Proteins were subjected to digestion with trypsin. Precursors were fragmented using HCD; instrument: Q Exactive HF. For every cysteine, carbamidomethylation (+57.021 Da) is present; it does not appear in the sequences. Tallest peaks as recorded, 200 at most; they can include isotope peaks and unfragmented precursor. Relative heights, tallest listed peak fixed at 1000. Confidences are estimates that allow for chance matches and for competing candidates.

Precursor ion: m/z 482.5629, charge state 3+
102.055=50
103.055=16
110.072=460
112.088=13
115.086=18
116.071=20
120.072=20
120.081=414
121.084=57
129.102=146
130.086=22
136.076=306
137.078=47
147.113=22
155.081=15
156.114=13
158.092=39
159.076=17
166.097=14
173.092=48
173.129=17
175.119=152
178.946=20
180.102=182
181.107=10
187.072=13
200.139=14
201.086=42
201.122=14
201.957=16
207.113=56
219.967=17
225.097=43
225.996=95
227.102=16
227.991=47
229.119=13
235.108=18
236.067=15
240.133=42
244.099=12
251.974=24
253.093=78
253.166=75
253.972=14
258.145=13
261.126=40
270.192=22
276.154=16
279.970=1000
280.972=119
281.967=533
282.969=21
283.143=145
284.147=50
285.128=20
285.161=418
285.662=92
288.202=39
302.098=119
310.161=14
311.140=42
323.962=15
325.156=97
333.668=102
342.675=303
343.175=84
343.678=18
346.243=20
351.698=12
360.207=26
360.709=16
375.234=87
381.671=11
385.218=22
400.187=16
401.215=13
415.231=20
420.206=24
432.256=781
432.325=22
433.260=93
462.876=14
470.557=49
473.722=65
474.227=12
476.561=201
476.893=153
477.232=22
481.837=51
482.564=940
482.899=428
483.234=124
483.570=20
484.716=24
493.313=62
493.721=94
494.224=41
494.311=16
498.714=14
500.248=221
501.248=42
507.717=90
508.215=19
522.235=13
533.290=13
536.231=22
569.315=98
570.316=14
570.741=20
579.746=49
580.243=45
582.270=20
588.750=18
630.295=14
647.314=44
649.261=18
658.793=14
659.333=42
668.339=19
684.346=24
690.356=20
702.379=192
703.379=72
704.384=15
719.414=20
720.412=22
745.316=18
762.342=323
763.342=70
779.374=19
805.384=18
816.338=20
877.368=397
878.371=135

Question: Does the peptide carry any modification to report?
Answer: No, none to report.

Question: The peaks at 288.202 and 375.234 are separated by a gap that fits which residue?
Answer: A gap of 87.032 fits serine (S), residue mass 87.032.

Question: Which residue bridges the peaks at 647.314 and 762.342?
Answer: Gap of 115.028 observed, consistent with residue mass 115.027 for aspartate (D).

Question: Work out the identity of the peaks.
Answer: 175.12 y1 +R; 288.20 y2 +L; 375.23 y3 +S; 432.26 y4 +G; 569.32 y5 +H; 285.16 y5^2; 684.35 y6 +D; 342.68 y6^2; 400.19 y7^2 +D; 473.72 y8^2 +F; 588.75 y10^2 +DD; 270.19 b2 +IR; 385.22 b3 +D; 500.25 b4 +D; 647.31 b5 +F; 762.34 b6 +D; 381.67 b6^2; 877.37 b7 +D; 507.72 b8^2 +H; 536.23 b9^2 +G; 579.75 b10^2 +S; 158.09 y1-NH3; 415.23 y4-NH3; 276.15 y5-H2O^2; 333.67 y6-H2O^2; 522.24 y9-H2O^2; 253.17 b2-NH3; 745.32 b6-NH3; 498.71 b8-H2O^2; 570.74 b10-H2O^2; 476.56 p-H2O^3; 482.56 p^3; 173.13 internal SL-CO; 201.12 internal SL; 225.10 internal DH-CO; 240.13 internal GSL-H2O; 253.09 internal DH; 258.15 internal GSL; 110.07 H immonium; 112.09 R-NH3 immonium; 120.08 F immonium; 121.08 F immonium M+1; 285.66 y5^2 M+1; 343.18 y6^2 M+1; 343.68 y6^2 M+2; 433.26 y4 M+1; 474.23 y8^2 M+1; 476.89 p-H2O^3 M+1; 477.23 p-H2O^3 M+2; 482.90 p^3 M+1; 483.23 p^3 M+2; 483.57 p^3 M+3; 501.25 b4 M+1; 508.22 b8^2 M+1; 570.32 y5 M+1; 580.24 b10^2 M+1; 763.34 b6 M+1; 878.37 b7 M+1

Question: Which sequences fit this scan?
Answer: IRDDFDDHGSLR (prob. 99%)

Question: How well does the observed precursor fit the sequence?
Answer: Referenced to the computed m/z of 482.5638, the error is -1.8 ppm.

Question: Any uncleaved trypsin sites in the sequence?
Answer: Yes; the enzyme missed 1, after R2.